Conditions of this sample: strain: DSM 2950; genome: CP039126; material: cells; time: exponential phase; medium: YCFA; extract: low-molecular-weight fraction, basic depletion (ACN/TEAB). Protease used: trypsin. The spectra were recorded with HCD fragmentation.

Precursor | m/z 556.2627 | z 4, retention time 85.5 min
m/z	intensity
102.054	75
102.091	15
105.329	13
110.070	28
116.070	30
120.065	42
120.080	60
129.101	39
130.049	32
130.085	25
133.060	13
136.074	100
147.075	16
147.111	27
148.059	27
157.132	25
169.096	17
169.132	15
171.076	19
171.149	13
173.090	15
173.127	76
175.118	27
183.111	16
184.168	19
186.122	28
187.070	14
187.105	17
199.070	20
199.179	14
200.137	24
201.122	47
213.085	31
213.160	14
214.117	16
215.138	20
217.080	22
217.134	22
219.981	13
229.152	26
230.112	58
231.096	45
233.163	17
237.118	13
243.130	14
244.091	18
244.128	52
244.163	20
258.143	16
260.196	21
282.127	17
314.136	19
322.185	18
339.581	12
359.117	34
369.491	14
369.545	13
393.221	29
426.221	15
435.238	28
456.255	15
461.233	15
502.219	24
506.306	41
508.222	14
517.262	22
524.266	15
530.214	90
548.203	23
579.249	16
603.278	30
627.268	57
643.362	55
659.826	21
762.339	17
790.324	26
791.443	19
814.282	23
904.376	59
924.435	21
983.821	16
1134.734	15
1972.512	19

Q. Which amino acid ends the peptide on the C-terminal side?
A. It is arginine (R).

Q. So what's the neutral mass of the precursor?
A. 2221.022 Da = 4 × (m/z − 1.00728).

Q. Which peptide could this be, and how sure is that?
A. DREEPYNLGDNEFHLAFR
Confidence in the match: 99%
Other contenders: -

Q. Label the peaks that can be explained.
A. Imm-E 102.054, Imm-H 110.070, Imm-F 120.080, Imm-Y 136.074, y1 175.118, b5 2+ 314.136, y2 322.185, DNE internal 359.117, y3 393.221, a4 502.219, y4 506.306, y8 2+ 517.262, b4 530.214, y10 2+ 603.278, b5 627.268, y5 643.362, y11 2+ 659.826, a6 762.339, b6 790.324, b7 904.376